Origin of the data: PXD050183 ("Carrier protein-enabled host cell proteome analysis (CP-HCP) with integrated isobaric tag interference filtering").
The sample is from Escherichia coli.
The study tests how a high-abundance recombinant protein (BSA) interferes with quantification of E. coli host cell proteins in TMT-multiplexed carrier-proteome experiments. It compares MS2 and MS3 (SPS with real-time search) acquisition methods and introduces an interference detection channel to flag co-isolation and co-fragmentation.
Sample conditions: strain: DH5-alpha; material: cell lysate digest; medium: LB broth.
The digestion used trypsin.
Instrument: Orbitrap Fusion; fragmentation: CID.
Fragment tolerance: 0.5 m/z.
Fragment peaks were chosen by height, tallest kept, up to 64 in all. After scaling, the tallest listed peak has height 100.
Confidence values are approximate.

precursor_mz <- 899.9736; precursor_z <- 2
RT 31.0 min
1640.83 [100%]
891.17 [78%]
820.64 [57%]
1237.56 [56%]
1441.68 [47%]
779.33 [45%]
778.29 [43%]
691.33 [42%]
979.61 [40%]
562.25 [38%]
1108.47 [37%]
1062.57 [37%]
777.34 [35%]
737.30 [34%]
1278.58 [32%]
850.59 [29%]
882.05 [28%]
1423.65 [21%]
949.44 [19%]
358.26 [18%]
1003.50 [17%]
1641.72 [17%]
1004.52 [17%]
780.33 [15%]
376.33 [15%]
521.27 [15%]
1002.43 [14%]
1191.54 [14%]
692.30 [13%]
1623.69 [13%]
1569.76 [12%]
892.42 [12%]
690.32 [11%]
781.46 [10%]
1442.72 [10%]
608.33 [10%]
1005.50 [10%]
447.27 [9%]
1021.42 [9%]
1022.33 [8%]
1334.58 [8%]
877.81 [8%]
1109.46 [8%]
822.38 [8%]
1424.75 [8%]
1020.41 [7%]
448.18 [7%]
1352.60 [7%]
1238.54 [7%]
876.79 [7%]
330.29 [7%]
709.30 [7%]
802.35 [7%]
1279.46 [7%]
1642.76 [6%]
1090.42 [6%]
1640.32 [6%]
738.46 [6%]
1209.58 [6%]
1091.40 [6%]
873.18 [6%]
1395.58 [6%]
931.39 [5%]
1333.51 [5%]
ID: [TMT6plex]-QYSELEEEWK[TMT6plex]
Probability correct: 99%
Modified residues: a TMT 6/10/11-plex tag on the N-terminus and a TMT 6/10/11-plex tag on K10
Calculated mass: 1797.9191 Da
Precursor mass error: +7.5 ppm
Explained intensity: 59%
Protein match: Chaperone protein ClpB (clpB, P63285)
Organism: Escherichia coli
Order taken from the database: none
What each peak is: 330.29 is a(1) | 358.26 is b(1) | 376.33 is y(1) | 521.27 is b(2) | 562.25 is y(2) | 608.33 is b(3) | 691.33 is y(3) | 692.30 is y(3) isotope | 709.30 is a(4) | 737.30 is b(4) | 738.46 is b(4) isotope | 802.35 is y(4)-H2O | 820.64 is y(4) | 822.38 is a(5) | 850.59 is b(5) | 891.17 is parent-H2O++ | 931.39 is y(5)-H2O | 949.44 is y(5) | 979.61 is b(6) | 1062.57 is y(6) | 1090.42 is b(7)-H2O | 1108.47 is b(7) | 1109.46 is b(7) isotope | 1191.54 is y(7) | 1209.58 is a(8) | 1237.56 is b(8) | 1238.54 is b(8) isotope | 1278.58 is y(8) | 1279.46 is y(8) isotope | 1395.58 is a(9) | 1423.65 is b(9) | 1441.68 is y(9) | 1442.72 is y(9) isotope